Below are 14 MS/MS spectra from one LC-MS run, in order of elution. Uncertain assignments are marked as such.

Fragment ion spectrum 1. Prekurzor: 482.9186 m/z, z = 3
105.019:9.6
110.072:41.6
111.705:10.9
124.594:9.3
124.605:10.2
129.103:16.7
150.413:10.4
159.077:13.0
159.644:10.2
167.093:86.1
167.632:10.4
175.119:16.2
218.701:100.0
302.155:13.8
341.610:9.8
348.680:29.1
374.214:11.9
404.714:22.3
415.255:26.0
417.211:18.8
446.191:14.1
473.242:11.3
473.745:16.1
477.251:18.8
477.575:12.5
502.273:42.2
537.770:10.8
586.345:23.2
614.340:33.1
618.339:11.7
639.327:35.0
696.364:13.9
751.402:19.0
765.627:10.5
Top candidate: RFGGPVHH[+57.0215]QAQR (very weak); RFGGPVH[+57.0215]HQAQR (very weak)
These differ only in where the modification sits.
Assignments (best match): 175.119 is y1 | 374.214 is y3 | 502.273 is y4 | 348.680 is y5^2+ | 417.211 is y6^2+ | 614.340 is b6 | 751.402 is b7 | 473.242 is b8^2+ | 586.345 is a6 | 110.072 is imm(H)

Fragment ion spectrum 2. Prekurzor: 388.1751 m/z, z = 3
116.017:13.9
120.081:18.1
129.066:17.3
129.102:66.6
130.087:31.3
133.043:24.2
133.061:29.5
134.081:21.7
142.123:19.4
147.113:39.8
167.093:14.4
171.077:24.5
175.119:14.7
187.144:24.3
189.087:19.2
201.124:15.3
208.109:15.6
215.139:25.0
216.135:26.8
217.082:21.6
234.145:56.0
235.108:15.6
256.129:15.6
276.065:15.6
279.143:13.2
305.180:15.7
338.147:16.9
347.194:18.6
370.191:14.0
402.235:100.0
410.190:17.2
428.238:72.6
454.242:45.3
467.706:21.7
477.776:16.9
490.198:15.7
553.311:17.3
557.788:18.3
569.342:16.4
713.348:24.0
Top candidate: VEDFDH[+57.0215]TSR (very weak)
Assignments: 175.119 is y1 | 279.143 is y4^2+ | 410.190 is y6^2+ | 467.706 is y7^2+ | 201.124 is a2 | 120.081 is imm(F)

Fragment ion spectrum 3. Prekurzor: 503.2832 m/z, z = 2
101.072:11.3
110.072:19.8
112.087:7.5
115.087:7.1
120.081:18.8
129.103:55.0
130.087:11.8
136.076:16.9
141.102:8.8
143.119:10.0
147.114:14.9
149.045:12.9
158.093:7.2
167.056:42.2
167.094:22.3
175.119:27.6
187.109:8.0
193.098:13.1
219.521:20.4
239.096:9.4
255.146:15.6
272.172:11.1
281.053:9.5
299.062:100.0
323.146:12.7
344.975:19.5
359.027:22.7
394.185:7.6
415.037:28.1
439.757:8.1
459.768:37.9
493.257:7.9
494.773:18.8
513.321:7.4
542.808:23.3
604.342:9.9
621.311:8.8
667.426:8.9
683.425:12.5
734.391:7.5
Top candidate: H[+57.0215]QAVQLPR (weak); [+57.0215]-HQAVQLPR (very weak)
These differ only in where the modification sits.
Assignments (best match): 175.119 is y1 | 272.172 is y2 | 513.321 is y4 | 683.425 is y6 | 323.146 is b2 | 394.185 is b3 | 493.257 is b4 | 621.311 is b5 | 734.391 is b6 | 158.093 is y1-NH3 | 255.146 is y2-NH3 | 167.094 is a1 | 494.773 is parent-NH3^2+ | 101.072 is imm(Q) | 110.072 is imm(H) | 112.087 is imm(R-NH3)

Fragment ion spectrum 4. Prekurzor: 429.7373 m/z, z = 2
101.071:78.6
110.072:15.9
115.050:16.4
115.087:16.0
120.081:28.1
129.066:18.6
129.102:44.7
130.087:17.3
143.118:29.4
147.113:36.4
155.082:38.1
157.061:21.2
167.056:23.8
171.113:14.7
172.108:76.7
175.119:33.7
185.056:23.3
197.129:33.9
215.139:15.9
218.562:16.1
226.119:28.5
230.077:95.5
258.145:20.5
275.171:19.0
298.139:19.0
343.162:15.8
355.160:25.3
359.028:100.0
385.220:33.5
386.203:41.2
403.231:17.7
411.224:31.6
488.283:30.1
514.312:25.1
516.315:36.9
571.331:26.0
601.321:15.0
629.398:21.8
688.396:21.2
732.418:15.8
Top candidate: NN[+0.9840]LIQQK (weak); N[+0.9840]NLIQQK (very weak)
These differ only in where the modification sits.
Assignments (best match): 147.113 is y1 | 275.171 is y2 | 403.231 is y3 | 516.315 is y4 | 629.398 is y5 | 230.077 is b2 | 343.162 is b3 | 129.102 is y1-H2O | 130.087 is y1-NH3 | 258.145 is y2-NH3 | 385.220 is y3-H2O | 386.203 is y3-NH3 | 101.071 is imm(Q)

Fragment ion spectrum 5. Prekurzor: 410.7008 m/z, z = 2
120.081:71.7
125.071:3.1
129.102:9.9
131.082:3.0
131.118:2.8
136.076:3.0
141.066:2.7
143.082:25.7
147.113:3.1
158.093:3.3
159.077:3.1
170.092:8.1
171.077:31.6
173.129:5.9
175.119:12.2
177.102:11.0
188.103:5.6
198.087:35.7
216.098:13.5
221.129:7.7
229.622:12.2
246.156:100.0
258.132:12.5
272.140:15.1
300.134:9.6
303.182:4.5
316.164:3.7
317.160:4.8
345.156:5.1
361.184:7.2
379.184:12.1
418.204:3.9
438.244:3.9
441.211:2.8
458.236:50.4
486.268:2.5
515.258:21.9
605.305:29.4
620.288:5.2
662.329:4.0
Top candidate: [+57.0215]-GTFPDAR (moderate)
Assignments: 175.119 is y1 | 246.156 is y2 | 361.184 is y3 | 458.236 is y4 | 229.622 is y4^2+ | 605.305 is y5 | 216.098 is b2 | 158.093 is y1-NH3 | 441.211 is y4-NH3 | 198.087 is b2-H2O | 345.156 is b3-H2O | 188.103 is a2 | 120.081 is imm(F)

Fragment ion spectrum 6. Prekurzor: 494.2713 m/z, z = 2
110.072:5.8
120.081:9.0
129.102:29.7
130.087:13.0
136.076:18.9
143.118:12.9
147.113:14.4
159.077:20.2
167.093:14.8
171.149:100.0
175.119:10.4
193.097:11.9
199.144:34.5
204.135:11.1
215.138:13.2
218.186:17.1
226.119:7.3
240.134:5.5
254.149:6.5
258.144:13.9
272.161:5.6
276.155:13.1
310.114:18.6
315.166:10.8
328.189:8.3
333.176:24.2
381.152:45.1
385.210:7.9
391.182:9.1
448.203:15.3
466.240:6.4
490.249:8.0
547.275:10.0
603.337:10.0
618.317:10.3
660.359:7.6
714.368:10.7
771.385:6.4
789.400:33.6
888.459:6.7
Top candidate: VVE[+57.0215]IVDEK (very weak); VVEIVDE[+57.0215]K (very weak); VVEIVD[+57.0215]EK (very weak)
These differ only in where the modification sits.
Assignments (best match): 147.113 is y1 | 276.155 is y2 | 391.182 is y3 | 490.249 is y4 | 603.337 is y5 | 789.400 is y6 | 888.459 is y7 | 199.144 is b2 | 385.210 is b3 | 129.102 is y1-H2O | 130.087 is y1-NH3 | 258.144 is y2-H2O | 771.385 is y6-H2O | 171.149 is a2 | 328.189 is internal IVD

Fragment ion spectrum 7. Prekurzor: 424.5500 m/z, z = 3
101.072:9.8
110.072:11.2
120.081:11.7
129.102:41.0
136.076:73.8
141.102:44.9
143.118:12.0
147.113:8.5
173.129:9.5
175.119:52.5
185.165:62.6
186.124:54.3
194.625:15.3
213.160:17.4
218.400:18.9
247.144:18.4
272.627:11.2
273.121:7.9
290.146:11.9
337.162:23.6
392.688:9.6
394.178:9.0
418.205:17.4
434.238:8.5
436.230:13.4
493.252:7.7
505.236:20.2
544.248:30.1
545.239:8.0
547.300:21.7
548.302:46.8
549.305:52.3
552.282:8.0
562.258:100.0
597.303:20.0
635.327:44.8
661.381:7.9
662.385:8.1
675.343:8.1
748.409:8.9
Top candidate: [+57.0215]-KFTYLGSQDR (weak); K[+57.0215]FTYLGSQDR (very weak)
These differ only in where the modification sits.
Assignments (best match): 175.119 is y1 | 290.146 is y2 | 418.205 is y3 | 505.236 is y4 | 562.258 is y5 | 675.343 is y6 | 186.124 is b1 | 434.238 is b3 | 597.303 is b4 | 273.121 is y2-NH3 | 544.248 is y5-H2O | 272.627 is y5-H2O^2+ | 101.072 is imm(Q) | 120.081 is imm(F) | 136.076 is imm(Y)

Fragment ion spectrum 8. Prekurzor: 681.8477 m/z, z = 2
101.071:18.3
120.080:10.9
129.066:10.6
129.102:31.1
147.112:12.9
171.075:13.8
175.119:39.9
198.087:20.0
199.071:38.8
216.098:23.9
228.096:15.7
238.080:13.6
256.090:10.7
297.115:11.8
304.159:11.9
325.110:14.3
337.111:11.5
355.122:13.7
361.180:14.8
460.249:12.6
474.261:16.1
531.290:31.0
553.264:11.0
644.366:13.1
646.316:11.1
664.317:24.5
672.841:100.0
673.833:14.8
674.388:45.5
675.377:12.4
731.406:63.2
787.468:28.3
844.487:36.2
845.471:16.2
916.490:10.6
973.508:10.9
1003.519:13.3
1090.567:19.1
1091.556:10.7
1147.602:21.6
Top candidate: QSSSEISLAVE[+57.0215]R (moderate)
Assignments: 175.119 is y1 | 361.180 is y2 | 460.249 is y3 | 531.290 is y4 | 644.366 is y5 | 731.406 is y6 | 844.487 is y7 | 1147.602 is y10 | 216.098 is b2 | 198.087 is b2-H2O | 199.071 is b2-NH3 | 101.071 is a1 | 672.841 is parent-H2O^2+

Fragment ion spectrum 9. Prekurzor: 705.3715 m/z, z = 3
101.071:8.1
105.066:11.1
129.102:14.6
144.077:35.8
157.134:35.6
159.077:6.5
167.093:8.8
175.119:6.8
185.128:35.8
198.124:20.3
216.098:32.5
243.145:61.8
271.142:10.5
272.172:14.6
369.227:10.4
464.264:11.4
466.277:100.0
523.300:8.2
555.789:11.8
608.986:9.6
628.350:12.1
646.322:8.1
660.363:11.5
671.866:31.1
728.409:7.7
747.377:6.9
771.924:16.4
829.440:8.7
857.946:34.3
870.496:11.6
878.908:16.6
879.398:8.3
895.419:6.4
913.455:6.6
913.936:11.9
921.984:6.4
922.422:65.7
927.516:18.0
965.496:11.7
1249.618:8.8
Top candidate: LASQGDSISSQLGPIH[+57.0215]PPPR (moderate)
Assignments: 175.119 is y1 | 272.172 is y2 | 369.227 is y3 | 466.277 is y4 | 660.363 is y5 | 870.496 is y7 | 927.516 is y8 | 464.264 is y8^2+ | 628.350 is y11^2+ | 671.866 is y12^2+ | 728.409 is y13^2+ | 771.924 is y14^2+ | 829.440 is y15^2+ | 857.946 is y16^2+ | 965.496 is y18^2+ | 185.128 is b2 | 913.455 is b18-NH3^2+ | 157.134 is a2 | 159.077 is internal AS | 216.098 is internal SQ | 101.071 is imm(Q)

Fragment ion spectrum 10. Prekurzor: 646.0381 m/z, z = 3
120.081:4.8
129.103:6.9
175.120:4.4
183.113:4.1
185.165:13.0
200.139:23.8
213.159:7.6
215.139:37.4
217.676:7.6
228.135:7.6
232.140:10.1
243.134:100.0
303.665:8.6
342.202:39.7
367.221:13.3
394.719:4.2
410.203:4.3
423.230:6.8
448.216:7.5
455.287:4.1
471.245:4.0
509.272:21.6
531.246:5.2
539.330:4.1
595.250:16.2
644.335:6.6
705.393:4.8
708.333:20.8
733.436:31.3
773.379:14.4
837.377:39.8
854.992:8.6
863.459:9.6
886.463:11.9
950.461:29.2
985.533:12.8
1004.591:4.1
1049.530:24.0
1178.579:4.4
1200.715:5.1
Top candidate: NLPPSGAVPVTGIPPH[+57.0215]VVK (weak)
Assignments: 539.330 is y4 | 733.436 is y6 | 367.221 is y6^2+ | 1004.591 is y9 | 1200.715 is y11 | 854.992 is y17^2+ | 228.135 is b2 | 509.272 is b5 | 129.103 is y1-H2O | 200.139 is a2 | 410.203 is internal PPSGA

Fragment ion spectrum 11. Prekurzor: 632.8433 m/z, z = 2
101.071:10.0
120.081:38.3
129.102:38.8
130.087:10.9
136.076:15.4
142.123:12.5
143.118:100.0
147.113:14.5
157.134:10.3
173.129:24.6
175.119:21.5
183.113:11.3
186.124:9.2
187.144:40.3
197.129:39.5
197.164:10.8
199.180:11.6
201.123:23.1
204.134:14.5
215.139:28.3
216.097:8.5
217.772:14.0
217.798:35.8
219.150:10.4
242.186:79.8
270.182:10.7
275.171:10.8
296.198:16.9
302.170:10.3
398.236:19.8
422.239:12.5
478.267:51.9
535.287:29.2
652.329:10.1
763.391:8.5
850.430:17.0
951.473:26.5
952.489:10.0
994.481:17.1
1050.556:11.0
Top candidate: ITVTSE[+57.0215]VPFSK (moderate)
Assignments: 147.113 is y1 | 478.267 is y4 | 763.391 is y6 | 850.430 is y7 | 951.473 is y8 | 1050.556 is y9 | 215.139 is b2 | 129.102 is y1-H2O | 130.087 is y1-NH3 | 197.129 is b2-H2O | 296.198 is b3-H2O | 187.144 is a2 | 302.170 is internal TVT | 120.081 is imm(F)

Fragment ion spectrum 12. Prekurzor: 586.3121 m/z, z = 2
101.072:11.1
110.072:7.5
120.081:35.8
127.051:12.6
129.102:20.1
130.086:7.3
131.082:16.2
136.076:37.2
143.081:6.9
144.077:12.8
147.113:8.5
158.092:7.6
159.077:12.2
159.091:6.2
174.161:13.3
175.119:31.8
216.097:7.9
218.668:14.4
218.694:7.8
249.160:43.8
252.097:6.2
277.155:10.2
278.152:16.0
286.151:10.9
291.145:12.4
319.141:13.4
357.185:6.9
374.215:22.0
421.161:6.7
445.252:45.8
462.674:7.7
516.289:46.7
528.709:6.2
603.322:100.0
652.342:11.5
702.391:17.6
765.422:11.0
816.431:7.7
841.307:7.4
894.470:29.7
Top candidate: YIEIFRSSR selected as M+1 (strong)
Assignments: 175.119 is y1 | 652.342 is y5 | 765.422 is y6 | 894.470 is y7 | 277.155 is b2 | 158.092 is y1-NH3 | 374.215 is y6-H2O^2+ | 249.160 is a2 | 120.081 is imm(F) | 136.076 is imm(Y)

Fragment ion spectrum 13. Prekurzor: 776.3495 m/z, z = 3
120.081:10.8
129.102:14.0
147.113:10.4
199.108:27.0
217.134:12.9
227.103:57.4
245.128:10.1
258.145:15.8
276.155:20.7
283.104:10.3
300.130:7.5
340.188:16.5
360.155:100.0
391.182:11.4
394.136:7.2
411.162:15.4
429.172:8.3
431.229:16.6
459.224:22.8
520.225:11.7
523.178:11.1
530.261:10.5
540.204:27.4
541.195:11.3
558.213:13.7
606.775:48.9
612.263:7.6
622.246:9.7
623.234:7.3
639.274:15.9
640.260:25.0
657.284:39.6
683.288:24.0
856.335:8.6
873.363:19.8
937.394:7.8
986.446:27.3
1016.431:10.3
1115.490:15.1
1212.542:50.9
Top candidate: EGNQEVPFDVPELW[+3.9949]YEDEK (strong)
Assignments: 147.113 is y1 | 276.155 is y2 | 391.182 is y3 | 520.225 is y4 | 683.288 is y5 | 873.363 is y6 | 986.446 is y7 | 606.775 is y9^2+ | 429.172 is b4 | 558.213 is b5 | 657.284 is b6 | 1016.431 is b9 | 1115.490 is b10 | 1212.542 is b11 | 129.102 is y1-H2O | 258.145 is y2-H2O | 856.335 is y6-NH3 | 283.104 is b3-H2O | 411.162 is b4-H2O | 540.204 is b5-H2O | 639.274 is b6-H2O | 640.260 is b6-NH3 | 199.108 is internal PE-CO | 217.134 is internal PF-CO | 227.103 is internal PE | 245.128 is internal PF | 300.130 is internal GNQ | 340.188 is internal PEL | 360.155 is internal PFD | 459.224 is internal VPFD | 530.261 is internal PELW[+3.9949] | 120.081 is imm(F)

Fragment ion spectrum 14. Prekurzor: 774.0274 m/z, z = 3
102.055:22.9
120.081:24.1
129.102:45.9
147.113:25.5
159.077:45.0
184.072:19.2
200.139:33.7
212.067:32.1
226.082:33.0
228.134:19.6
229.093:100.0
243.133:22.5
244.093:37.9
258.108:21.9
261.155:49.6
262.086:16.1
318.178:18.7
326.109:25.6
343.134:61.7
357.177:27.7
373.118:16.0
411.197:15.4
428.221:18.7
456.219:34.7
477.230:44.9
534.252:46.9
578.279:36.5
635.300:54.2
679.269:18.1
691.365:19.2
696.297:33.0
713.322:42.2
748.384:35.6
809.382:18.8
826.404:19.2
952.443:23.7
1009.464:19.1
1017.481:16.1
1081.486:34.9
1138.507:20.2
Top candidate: no peptide assigned

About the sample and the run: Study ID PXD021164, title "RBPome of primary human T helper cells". Species of origin: Homo sapiens. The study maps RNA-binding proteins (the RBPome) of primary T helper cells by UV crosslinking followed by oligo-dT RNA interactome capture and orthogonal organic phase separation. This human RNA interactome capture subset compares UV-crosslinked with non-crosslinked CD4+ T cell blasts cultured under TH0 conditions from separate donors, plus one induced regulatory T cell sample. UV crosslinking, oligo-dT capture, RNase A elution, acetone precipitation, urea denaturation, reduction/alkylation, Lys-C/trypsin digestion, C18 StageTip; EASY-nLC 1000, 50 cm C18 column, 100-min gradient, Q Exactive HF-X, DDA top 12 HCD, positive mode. Conditions of this sample: material: CD4+ T helper cells (TH0 culture); treatment: UV crosslinking; extract: oligo-dT RNA interactome capture eluate, RNase treated. Proteolytic enzyme: trypsin. Fragmentation by HCD.